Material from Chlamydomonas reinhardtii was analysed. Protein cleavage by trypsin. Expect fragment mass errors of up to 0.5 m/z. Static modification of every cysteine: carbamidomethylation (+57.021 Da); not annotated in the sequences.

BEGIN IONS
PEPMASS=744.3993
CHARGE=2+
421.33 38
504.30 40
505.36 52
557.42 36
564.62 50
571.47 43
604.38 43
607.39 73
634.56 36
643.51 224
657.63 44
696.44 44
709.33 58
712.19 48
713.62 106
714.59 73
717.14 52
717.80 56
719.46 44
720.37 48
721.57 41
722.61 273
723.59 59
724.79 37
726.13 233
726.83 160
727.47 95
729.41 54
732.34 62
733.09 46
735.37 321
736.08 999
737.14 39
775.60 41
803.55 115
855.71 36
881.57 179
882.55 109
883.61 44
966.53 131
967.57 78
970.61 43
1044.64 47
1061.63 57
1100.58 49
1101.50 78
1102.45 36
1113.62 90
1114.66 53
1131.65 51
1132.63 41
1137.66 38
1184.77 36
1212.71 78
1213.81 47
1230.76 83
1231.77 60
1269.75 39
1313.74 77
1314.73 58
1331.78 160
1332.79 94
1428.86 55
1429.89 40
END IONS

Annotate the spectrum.
881.57 -> y7; 1044.64 -> y8 +Y; 1131.65 -> y9 +S; 1230.76 -> y10 +V; 1331.78 -> y11 +T; 607.39 -> b5; 803.55 -> b7 +PV; 966.53 -> b8 +Y; 1113.62 -> b9 +F; 504.30 -> y4-H2O; 505.36 -> y4-NH3; 735.37 -> precursor-H2O++; 882.55 -> y7 iso1; 967.57 -> b8 iso1; 1132.63 -> y9 iso1; 1231.77 -> y10 iso1; 1332.79 -> y11 iso1

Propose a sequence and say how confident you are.
RTVSYPVYFVTR (prob. 99%)

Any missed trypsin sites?
It contains 1, located after R1.

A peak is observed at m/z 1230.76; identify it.
m/z 1230.76 corresponds to y10, i.e. the last 10 residues (VSYPVYFVTR), charge 1+.